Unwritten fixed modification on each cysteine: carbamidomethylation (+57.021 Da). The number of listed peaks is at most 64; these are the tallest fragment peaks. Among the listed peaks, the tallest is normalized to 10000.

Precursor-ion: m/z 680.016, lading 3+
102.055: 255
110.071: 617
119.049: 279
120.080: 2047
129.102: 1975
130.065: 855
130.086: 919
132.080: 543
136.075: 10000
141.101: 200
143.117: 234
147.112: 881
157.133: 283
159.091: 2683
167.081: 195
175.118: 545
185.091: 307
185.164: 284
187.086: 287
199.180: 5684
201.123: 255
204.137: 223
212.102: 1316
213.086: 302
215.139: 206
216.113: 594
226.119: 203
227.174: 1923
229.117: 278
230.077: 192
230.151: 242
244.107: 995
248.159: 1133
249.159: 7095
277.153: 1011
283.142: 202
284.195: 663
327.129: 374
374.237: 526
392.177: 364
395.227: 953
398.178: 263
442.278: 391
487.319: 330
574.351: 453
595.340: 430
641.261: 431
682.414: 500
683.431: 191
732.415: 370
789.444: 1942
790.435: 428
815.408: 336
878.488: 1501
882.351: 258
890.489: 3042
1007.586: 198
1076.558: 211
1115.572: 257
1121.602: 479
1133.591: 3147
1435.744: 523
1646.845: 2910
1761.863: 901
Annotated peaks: 120.080 [F immonium] | 129.102 [y1-H2O] | 130.086 [y1-NH3] | 136.075 [Y immonium] | 147.112 [y1] | 159.091 [W immonium] | 167.081 [int PS-H2O] | 185.091 [int PS] | 201.123 [int SI] | 212.102 [int PN] | 213.086 [int DP] | 229.117 [int ID] | 230.151 [y2-H2O] | 248.159 [y2] | 249.159 [a2] | 277.153 [b2] | 327.129 [int DPN] | 392.177 [b3] | 395.227 [y3] | 398.178 [int PNW] | 595.340 [y5] | 641.261 [int PNWQD] | 815.408 [y14-NH3^2+] | 878.488 [y8] | 1121.602 [y10] | 1435.744 [y12] | 1646.845 [y14] | 1761.863 [y15]
Proposed sequence: YIDPNWQDKPSVSIFTK, 0.99
Chemical formula: C95H140N22O28; Theoretical neutral mass: 2037.0207 Da; Intensity explained: 59%; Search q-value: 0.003; Residues whose order the peaks leave open: Y1-I2, P4-N5, W6-Q7, D8-K9, P10-V12, S13-I14

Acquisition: Protein cleavage by trypsin. The instrument was Q Exactive. Fragment m/z values are singly charged equivalents where a charge could be assigned, and as recorded otherwise.